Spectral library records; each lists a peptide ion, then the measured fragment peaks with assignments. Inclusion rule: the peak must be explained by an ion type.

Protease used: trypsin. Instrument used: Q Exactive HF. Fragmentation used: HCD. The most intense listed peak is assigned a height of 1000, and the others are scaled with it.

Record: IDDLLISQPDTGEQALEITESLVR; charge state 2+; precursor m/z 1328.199
{199.180, 81} LL-CO internal
{227.176, 117} LL internal
{229.119, 78} b2
{340.260, 40} LLI internal
{342.203, 133} DLL internal
{344.146, 441} b3
{429.235, 117} a4
{439.219, 68} b4-H2O
{457.230, 659} b4
{474.305, 109} y4
{542.320, 120} a5
{570.314, 404} b5
{603.346, 48} y5
{655.401, 43} a6
{683.398, 72} b6
{704.398, 118} y6
{817.483, 116} y7
{879.450, 57} y16(2+)
{946.524, 112} y8
{1059.604, 65} y9
{1130.638, 63} y10
{1258.702, 88} y11
{1444.760, 92} y13
{1545.815, 198} y14
{1660.833, 40} y15
{1661.849, 48} y15 isotope
{1739.887, 55} y16-H2O
{1757.894, 1000} y16
{1868.927, 113} y17-NH3
{1972.986, 408} y18
{2086.068, 112} y19
Assignment confidence: 99%

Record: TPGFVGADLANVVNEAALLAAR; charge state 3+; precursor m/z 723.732
{175.119, 162} y1
{186.087, 110} AN internal
{186.124, 54} NV-CO internal
{214.119, 84} NV internal
{226.083, 86} NE-H2O internal
{228.135, 62} a3
{244.094, 154} NE internal
{246.157, 58} y2
{315.131, 71} NEA internal
{317.194, 158} y3
{343.162, 70} VNE internal
{430.278, 169} y4
{502.267, 93} b5
{543.363, 247} y5
{614.399, 331} y6
{685.436, 431} y7
{745.352, 276} b8
{814.480, 236} y8
{840.426, 65} b9-H2O
{858.437, 232} b9
{911.492, 121} y9-NH3
{928.523, 1000} y9
{1025.505, 95} b11-H2O
{1027.593, 393} y10
{1043.518, 376} b11
{1142.588, 123} b12
Assignment confidence: 99%